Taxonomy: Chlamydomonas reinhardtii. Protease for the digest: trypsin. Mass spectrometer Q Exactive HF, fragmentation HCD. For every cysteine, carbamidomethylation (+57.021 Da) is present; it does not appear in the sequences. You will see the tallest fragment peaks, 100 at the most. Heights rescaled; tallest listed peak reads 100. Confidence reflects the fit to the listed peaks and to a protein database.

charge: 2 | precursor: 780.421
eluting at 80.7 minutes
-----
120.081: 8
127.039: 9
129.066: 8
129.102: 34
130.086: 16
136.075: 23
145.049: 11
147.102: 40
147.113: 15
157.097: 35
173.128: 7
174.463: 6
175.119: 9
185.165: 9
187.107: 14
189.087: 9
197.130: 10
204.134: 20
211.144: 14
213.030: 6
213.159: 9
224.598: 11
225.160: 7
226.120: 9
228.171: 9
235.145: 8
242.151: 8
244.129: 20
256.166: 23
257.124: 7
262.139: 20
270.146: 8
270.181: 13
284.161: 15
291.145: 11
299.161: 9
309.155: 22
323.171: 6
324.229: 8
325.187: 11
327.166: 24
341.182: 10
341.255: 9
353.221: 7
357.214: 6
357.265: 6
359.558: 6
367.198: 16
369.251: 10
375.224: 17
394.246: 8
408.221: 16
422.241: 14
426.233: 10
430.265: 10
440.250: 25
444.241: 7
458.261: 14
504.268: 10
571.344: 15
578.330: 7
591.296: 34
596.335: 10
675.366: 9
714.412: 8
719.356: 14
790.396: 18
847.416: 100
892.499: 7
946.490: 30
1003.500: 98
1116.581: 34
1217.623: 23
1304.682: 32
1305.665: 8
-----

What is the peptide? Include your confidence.
VGVSTLGVGAQSEIDK (very strong)

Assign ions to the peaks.
129.066 is internal-GA, 129.102 is a2, 130.086 is y1-NH3, 147.113 is y1, 157.097 is b2, 187.107 is internal-VS, 189.087 is internal-ST, 228.171 is a3, 244.129 is y2-H2O, 256.166 is b3, 257.124 is internal-GAQ, 262.139 is y2, 270.181 is internal-LGV, 325.187 is b4-H2O, 357.214 is y3-H2O, 375.224 is y3, 426.233 is b5-H2O, 444.241 is b5, 504.268 is y4, 591.296 is y5, 596.335 is b7-H2O, 719.356 is y6, 790.396 is y7, 847.416 is y8, 946.490 is y9, 1003.500 is y10, 1116.581 is y11, 1217.623 is y12, 1304.682 is y13

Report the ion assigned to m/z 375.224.
At m/z 375.224 the ion is y3, which denotes the last 3 residues (IDK), charge 1+.

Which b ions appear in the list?
b2, b3 and b5.

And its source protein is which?
Uncharacterized protein (CHLRE_12g508100v5, A8IK96), residues 439 to 454.

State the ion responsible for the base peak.
The annotation at m/z 847.416 is y8, which stands for the last 8 residues (GAQSEIDK), charge 1+.